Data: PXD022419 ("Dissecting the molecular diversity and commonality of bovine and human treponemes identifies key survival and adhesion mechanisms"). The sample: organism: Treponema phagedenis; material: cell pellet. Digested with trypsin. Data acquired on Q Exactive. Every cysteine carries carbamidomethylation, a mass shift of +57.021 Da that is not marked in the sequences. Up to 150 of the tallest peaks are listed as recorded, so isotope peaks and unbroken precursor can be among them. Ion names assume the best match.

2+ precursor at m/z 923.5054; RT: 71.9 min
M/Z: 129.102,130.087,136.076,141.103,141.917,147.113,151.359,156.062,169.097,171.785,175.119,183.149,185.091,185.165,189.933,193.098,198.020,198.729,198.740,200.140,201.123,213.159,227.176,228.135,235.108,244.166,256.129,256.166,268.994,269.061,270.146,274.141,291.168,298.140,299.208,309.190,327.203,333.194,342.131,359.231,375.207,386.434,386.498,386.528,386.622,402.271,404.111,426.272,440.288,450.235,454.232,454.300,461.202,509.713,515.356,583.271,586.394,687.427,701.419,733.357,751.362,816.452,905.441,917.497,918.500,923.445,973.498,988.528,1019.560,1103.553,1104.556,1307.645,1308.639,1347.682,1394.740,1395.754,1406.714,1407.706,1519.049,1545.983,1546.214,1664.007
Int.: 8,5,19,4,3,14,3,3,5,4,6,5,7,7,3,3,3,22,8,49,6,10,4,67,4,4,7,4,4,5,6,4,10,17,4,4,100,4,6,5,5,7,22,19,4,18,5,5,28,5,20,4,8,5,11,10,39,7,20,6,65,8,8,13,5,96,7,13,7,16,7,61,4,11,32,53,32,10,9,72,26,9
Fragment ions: 129.102 [y1-H2O]; 130.087 [y1-NH3]; 147.113 [y1]; 185.165 [internal IV-CO]; 200.140 [a2]; 213.159 [internal IV]; 228.135 [b2]; 256.166 [internal AIA]; 299.208 [a3]; 309.190 [b3-H2O]; 327.203 [b3]; 402.271 [y4]; 440.288 [b4]; 515.356 [y5]; 586.394 [y6]; 701.419 [y7]; 816.452 [y8]; 917.497 [y9]; 918.500 [y9 iso1]; 988.528 [y10]; 1103.553 [y11]; 1104.556 [y11 iso1]; 1307.645 [y13]; 1308.639 [y13 iso1]; 1406.714 [y14]; 1407.706 [y14 iso1]
Hits:
#1 NIVIVGFDATDDAIAAIK (almost certain, 99%)
Modifications: none
Chemical formula: C83H136N20O27
Share of listed intensity explained: 44%
Cleavages seen: 13 of 17
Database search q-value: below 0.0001
Precursor neutral mass: 1844.996 Da
Residues the ladder does not order: N1-I2, G6-F7, A15-I17